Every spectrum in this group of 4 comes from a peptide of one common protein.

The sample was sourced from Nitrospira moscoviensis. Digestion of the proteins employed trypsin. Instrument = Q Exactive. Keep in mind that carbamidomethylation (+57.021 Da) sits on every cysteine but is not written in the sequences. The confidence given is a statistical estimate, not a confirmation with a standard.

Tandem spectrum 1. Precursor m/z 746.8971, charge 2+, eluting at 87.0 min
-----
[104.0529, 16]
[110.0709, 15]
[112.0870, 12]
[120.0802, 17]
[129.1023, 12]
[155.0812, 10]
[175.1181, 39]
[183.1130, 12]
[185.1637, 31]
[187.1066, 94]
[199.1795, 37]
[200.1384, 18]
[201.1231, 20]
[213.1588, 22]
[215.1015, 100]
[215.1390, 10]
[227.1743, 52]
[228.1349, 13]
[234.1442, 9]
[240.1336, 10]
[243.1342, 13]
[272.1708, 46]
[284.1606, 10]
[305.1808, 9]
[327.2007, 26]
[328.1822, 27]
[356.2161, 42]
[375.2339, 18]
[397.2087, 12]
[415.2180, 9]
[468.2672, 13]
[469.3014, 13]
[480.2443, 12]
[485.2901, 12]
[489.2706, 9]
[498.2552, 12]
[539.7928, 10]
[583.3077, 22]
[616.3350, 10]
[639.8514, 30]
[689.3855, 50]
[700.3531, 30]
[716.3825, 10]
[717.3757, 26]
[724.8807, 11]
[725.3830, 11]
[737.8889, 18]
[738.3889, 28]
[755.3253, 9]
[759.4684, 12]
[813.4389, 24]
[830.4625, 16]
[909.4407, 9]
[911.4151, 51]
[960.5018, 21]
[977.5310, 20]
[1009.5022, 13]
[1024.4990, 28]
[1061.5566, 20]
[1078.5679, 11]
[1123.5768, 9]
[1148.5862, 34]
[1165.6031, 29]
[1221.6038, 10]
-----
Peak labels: y1 at 175.12 | y2 at 272.17 | y4 at 485.29 | y5 at 616.34 | y6 at 717.38 | y7 at 830.46 | y8 at 977.53 | y8²⁺ at 489.27 | y9 at 1078.57 | y9²⁺ at 539.79 | y10 at 1165.60 | y10²⁺ at 583.31 | y11²⁺ at 639.85 | y12²⁺ at 689.39 | b2 at 215.10 | b3 at 328.18 | b4 at 415.22 | y4-NH3 at 468.27 | y6-NH3 at 700.35 | y7-NH3 at 813.44 | y8-NH3 at 960.50 | y9-NH3 at 1061.56 | y10-NH3 at 1148.59 | b4-H2O at 397.21 | b5-H2O at 498.26 | a2 at 187.11 | precursor-H2O²⁺ at 737.89 | precursor-NH3²⁺ at 738.39 | int IS-H2O at 183.11 | int VI-CO at 185.16 | int IS at 201.12 | int VI at 213.16 | int LT at 215.14 | M immonium at 104.05 | R-NH3 immonium at 112.09 | F immonium at 120.08
Candidate peptides:
1. DVISTFLTMGRPR	99%

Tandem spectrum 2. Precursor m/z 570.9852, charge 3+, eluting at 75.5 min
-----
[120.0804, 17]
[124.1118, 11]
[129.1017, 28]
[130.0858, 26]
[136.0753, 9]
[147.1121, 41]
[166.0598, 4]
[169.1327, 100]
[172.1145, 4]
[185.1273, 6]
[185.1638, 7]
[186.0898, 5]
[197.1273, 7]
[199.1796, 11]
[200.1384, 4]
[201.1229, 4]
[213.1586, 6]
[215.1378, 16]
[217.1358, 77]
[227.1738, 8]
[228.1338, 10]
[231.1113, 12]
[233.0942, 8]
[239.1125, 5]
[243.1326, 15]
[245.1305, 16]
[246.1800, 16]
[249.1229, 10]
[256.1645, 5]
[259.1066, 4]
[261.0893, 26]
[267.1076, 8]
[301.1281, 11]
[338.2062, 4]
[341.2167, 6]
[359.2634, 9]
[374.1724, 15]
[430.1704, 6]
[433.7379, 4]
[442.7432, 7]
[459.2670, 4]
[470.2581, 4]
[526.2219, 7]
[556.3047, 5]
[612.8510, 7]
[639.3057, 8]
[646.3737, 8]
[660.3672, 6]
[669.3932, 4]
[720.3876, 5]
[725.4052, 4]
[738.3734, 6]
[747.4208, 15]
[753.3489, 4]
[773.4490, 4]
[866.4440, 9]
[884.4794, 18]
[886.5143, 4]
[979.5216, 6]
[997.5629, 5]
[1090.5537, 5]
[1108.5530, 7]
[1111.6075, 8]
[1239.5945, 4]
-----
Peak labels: y1 at 147.11 | y2 at 246.18 | y3 at 359.26 | y6 at 646.37 | y7 at 747.42 | y8 at 884.48 | y8²⁺ at 442.74 | y9 at 997.56 | y10 at 1111.61 | y10²⁺ at 556.30 | y11²⁺ at 612.85 | y12²⁺ at 669.39 | b2 at 245.13 | b3 at 374.17 | y1-H2O at 129.10 | y1-NH3 at 130.09 | y8-H2O²⁺ at 433.74 | a2 at 217.14 | int LLN at 341.22 | int ELLN at 470.26
Candidate peptides:
1. IMELLNLHTTADLVK	99%

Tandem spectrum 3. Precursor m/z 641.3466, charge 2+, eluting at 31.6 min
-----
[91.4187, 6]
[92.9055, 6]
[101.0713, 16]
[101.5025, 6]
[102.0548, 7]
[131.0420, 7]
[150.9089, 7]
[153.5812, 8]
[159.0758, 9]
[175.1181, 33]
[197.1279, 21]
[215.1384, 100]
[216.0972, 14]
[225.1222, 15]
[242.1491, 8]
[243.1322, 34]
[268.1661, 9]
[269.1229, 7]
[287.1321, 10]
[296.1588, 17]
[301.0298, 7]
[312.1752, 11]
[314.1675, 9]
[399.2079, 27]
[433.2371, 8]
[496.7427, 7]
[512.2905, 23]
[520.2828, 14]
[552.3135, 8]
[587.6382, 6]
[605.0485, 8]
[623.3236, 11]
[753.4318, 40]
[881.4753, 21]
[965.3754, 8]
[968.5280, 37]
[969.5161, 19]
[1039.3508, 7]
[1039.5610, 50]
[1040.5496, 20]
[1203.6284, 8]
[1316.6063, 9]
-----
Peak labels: y1 at 175.12 | y2 at 312.18 | y3 at 399.21 | y4 at 512.29 | y6 at 753.43 | y8 at 968.53 | y9 at 1039.56 | y9²⁺ at 520.28 | b2 at 243.13 | b3 at 314.17 | y5-NH3 at 623.32 | b2-H2O at 225.12 | b3-H2O at 296.16 | a1 at 102.05 | a2 at 215.14 | int AS at 159.08 | int SQ at 216.10 | int QL at 242.15 | int ASQ-H2O at 269.12 | int ASQ at 287.13 | Q immonium at 101.07
Candidate peptides:
1. EIASQLQLSHR	99%

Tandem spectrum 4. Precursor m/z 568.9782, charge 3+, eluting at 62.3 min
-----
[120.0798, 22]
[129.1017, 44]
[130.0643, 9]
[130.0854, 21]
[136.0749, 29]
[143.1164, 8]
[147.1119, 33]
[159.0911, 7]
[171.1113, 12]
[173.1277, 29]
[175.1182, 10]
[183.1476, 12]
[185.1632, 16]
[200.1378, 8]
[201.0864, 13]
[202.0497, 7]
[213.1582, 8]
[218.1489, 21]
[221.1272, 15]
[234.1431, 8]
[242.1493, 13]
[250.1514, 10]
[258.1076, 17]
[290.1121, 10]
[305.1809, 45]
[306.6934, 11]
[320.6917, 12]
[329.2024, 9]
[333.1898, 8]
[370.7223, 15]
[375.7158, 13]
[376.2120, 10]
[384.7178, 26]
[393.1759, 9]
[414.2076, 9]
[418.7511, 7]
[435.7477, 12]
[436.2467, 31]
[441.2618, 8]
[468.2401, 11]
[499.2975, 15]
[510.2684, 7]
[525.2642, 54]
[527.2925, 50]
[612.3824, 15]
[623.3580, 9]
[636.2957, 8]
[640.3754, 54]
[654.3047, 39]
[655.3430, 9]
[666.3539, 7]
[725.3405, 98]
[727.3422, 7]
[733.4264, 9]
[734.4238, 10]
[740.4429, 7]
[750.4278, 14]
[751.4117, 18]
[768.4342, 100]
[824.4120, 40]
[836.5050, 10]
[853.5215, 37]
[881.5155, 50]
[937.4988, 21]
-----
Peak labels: y1 at 147.11 | y2 at 218.15 | y3 at 305.18 | y4 at 468.24 | y5 at 525.26 | y6 at 654.30 | y7 at 725.34 | y8 at 824.41 | y9 at 937.50 | b3 at 414.21 | b4 at 527.29 | b5 at 640.38 | b5²⁺ at 320.69 | b6 at 768.43 | b6²⁺ at 384.72 | b7 at 881.52 | b7²⁺ at 441.26 | y1-H2O at 129.10 | y1-NH3 at 130.09 | y2-H2O at 200.14 | y6-H2O at 636.30 | b4-NH3 at 510.27 | b6-H2O at 750.43 | b6-NH3 at 751.41 | b6-H2O²⁺ at 375.72 | a4 at 499.30 | a5 at 612.38 | a6 at 740.44 | a7 at 853.52 | int VA-CO at 143.12 | int VA at 171.11 | int LV-CO at 185.16 | int AE at 201.09 | int LV at 213.16 | int LQ at 242.15 | int AEG at 258.11 | Y immonium at 136.07
Candidate peptides:
1. QREILQLVAEGYSAK	99%

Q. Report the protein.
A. Response regulator, LuxR family (NITMOv2_4038, A0A0K2GIJ7).

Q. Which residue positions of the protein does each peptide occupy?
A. DVISTFLTMGRPR (132-144), QREILQLVAEGYSAK (155-169), EIASQLQLSHR (170-180), IMELLNLHTTADLVK (189-203).

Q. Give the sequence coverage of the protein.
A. They cover 25% of the protein, 54 of its 214 residues.